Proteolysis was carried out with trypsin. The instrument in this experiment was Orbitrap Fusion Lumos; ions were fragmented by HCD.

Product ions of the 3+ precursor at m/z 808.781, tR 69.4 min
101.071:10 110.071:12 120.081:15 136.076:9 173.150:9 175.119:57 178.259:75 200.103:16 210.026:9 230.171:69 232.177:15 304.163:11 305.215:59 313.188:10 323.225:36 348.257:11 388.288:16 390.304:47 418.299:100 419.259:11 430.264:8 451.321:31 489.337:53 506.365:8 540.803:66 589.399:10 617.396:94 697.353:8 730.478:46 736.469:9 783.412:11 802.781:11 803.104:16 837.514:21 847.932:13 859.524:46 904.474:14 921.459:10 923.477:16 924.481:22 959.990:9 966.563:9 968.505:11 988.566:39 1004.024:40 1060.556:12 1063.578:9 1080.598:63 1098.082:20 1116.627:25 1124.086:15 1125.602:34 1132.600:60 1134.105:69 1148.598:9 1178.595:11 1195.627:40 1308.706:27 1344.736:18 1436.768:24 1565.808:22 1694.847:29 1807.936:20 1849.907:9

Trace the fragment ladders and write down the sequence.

The 3+ precursor ion, m/z 808.781, has neutral mass 2423.321 Da.

y ladder (C-terminus first), start = water + proton (19.018):
y1 175.119: +156.101 = R
y2 304.163: +129.044 = E
y3 736.469: +432.306 = K(+304.21)
y4 837.514: +101.045 = T
y5 966.563: +129.049 = E
y6 1080.598: +114.035 = N
y7 1195.627: +115.029 = D
y8 1308.706: +113.079 = L/I
y9 1436.768: +128.062 = Q
y10 1565.808: +129.040 = E
y11 1694.847: +129.039 = E
y12 1807.936: +113.089 = L/I
Remaining mass between the last y ion and MH+: 616.39 = tentatively R + R, after taking off the terminal +304.21

We read the b series from the N-terminus, starting from a proton (1.007):
b1 418.299: +417.292 = L/I with the terminal +304.21
b2 489.337: +71.038 = A
b3 617.396: +128.059 = Q
b4 730.478: +113.082 = L/I
b5 859.524: +129.046 = E
b6 988.566: +129.042 = E
b7 1116.627: +128.061 = Q
b9 1344.736: +228.109 = a gap, perhaps D + L/I, or E + V, or M + P

Peptide match [TMTpro]-IAQLEEQLDNETK[TMTpro]ER; calc. mass 2423.315 Da. Note that the steps do not separate L from I.

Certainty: 99%
Identified fragments: imm Q (101.071), y1 (175.119), internal AQ (200.103), y2 (304.163), tag ion (305.215), internal AQL (313.188), a1 (390.304), b1 (418.299), y4^2+ (419.259), b2 (489.337), y6^2+ (540.803), a3 (589.399), b3 (617.396), b4 (730.478), y3 (736.469), y10^2+ (783.412), precursor-H2O^3+ (802.781), precursor-NH3^3+ (803.104), y4 (837.514), y11^2+ (847.932), b5 (859.524), y12^2+ (904.474), y13-NH3^2+ (959.990), y5 (966.563), y13^2+ (968.505), b6 (988.566), y14^2+ (1004.024), y6-NH3 (1063.578), y6 (1080.598), b7 (1116.627), b14^2+ (1125.602), y7-NH3 (1178.595), y7 (1195.627), y8 (1308.706), b9 (1344.736), y9 (1436.768), y10 (1565.808), y11 (1694.847), y12 (1807.936)